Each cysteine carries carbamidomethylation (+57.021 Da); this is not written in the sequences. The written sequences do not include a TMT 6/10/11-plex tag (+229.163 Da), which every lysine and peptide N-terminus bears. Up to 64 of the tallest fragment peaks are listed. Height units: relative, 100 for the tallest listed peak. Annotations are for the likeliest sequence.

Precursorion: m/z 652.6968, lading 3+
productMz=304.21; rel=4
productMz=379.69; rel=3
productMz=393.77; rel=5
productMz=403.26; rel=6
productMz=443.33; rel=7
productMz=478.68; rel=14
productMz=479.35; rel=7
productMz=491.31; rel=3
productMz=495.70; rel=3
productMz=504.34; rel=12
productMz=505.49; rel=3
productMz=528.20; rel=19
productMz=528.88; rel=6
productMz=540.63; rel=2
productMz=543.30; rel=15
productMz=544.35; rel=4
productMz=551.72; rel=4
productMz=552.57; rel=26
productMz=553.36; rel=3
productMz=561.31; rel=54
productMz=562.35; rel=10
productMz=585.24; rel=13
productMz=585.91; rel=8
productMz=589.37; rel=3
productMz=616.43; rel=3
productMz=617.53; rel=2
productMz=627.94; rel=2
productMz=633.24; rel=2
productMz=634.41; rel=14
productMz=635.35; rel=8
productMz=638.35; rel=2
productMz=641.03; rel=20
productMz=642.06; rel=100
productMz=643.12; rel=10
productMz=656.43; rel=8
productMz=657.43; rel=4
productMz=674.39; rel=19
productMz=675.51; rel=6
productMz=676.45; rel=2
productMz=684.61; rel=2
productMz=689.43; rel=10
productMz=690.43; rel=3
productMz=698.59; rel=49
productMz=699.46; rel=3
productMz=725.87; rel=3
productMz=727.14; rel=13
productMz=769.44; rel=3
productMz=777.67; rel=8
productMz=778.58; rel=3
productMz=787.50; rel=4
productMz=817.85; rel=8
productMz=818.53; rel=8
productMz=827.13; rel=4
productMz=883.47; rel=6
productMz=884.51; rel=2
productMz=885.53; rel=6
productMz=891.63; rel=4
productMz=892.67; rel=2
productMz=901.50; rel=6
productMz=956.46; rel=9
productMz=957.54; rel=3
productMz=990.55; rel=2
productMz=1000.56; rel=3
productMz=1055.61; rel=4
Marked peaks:
304.21: y2
403.26: y3
504.34: y4
561.31: y5
674.39: y6
787.50: y7
901.50: y8
1000.56: y9
634.41: y12 2+
689.43: b4
885.53: b6
956.46: b7
1055.61: b8
528.20: b8 2+
585.24: b9 2+
642.06: b10 2+
698.59: b11 2+
727.14: b12 2+
777.67: b13 2+
543.30: y5-H2O
656.43: y6-H2O
505.49: y4 isotope
562.35: y5 isotope
675.51: y6 isotope
690.43: b4 isotope
957.54: b7 isotope
Top candidate: GTDWPVAVNLLGTVER, very high, 99%
Mods: only the fixed ones
Precursor error: +0.3 ppm
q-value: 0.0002
Protein match: 3-octaprenyl-4hydroxybenzoate decarboxylase (Synpcc7942_2588, Q31K01)
Location: 53-68
Taxon: Synechococcus elongatus
Neutral mass: 1955.069 Da
Stretches of unproven order: G1-W4, P5-V6, E15-R16

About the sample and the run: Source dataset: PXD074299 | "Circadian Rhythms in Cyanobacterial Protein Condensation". Sample organism: Synechococcus elongatus PCC 7942 = FACHB-805. Sample conditions: strain: PCC 7942; time: dawn; extract: soluble supernatant fraction. Digestion enzyme: trypsin. Fragmentation: CID; instrument: Orbitrap Fusion Lumos. Fragment tolerance: 0.5 m/z.